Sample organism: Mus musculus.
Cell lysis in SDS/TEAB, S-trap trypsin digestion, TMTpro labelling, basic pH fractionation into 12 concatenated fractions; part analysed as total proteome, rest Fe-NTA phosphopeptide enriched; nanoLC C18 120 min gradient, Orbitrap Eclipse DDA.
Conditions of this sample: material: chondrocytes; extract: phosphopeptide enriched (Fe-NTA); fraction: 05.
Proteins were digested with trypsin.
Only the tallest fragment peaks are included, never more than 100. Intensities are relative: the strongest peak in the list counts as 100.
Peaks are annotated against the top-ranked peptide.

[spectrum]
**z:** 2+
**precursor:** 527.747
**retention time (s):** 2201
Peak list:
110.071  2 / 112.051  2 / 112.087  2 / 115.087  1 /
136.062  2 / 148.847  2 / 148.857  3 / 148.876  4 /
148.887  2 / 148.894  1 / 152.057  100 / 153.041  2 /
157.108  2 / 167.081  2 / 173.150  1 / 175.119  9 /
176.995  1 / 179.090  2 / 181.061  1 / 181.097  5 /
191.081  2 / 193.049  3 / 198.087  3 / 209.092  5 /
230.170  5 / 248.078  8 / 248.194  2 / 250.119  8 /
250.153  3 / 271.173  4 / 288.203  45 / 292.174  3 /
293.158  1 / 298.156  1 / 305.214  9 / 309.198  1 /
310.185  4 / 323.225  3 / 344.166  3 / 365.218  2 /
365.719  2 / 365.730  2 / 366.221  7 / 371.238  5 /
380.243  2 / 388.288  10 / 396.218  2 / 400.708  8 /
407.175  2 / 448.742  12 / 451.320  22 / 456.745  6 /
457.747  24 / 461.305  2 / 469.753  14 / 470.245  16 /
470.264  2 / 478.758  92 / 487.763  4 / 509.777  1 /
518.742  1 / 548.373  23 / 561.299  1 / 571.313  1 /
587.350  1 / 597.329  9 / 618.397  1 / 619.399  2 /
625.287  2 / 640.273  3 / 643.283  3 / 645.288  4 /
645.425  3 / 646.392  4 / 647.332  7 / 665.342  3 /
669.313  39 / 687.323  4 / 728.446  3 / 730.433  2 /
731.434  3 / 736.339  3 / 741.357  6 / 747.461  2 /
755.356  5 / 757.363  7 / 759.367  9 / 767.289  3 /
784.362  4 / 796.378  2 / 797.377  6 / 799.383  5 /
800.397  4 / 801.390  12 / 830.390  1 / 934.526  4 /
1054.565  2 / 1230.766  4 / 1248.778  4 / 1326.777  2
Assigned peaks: 478.76: p-H3PO4++, 288.20: y2+, 669.31: b7-H3PO4+, 175.12: y1+, 271.17: y2-NH3+, 736.34: y6-NH3+, 767.29: b7+, 157.11: y1-H2O+, 112.09: R-NH3 immonium, 518.74: p-H2O++
Proposed peptide: (ac)-MGAAARS(ph)LR, 85%
Modified residues: acetylation on the N-terminus and phosphorylation on S7
Chemical formula: C39H72N15O15PS
Theoretical neutral mass: 1053.4791 Da
Intensity explained: 29%
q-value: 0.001
Organism: Mus musculus